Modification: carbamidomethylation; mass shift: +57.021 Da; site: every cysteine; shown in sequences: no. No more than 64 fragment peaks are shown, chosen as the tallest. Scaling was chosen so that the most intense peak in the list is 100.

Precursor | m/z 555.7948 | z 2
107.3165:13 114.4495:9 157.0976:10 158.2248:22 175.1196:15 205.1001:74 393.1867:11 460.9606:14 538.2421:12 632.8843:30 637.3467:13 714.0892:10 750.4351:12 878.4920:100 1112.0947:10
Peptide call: TMGAISTSSKK - fairly high
Mods: none | Formula: C45H83N13O17S | Precursor mass error: -0.0 ppm | Intensity explained: 56% | Bond coverage: 3 of 10 | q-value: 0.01 | Protein's organism: Escherichia coli | Neutral mass: 1109.575 Da | Stretches of unproven order: T1-M2, G3-A4, S6-K11
Identified fragments:
107.3165 13 unassigned
114.4495 9 unassigned
157.0976 10 unassigned
158.2248 22 unassigned
175.1196 15 unassigned
205.1001 74 a2
393.1867 11 unassigned
460.9606 14 unassigned
538.2421 12 unassigned
632.8843 30 unassigned
637.3467 13 y6
714.0892 10 unassigned
750.4351 12 y7
878.4920 100 y9
1112.0947 10 unassigned

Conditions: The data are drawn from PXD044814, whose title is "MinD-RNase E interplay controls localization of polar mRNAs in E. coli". Sample: Escherichia coli. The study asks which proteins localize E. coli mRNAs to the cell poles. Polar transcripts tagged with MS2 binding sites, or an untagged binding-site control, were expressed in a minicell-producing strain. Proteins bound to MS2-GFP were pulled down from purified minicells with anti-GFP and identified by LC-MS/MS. Experimental condition: strain: chi1488 (minicell-producing); material: minicells (cell poles); extract: anti-GFP pull-down of MS2-GFP-bound RNA, on-bead tryptic digest. The peptides come from proteins digested with trypsin. The data come from Q Exactive Plus. Note that fragments of known charge are reported as if singly charged.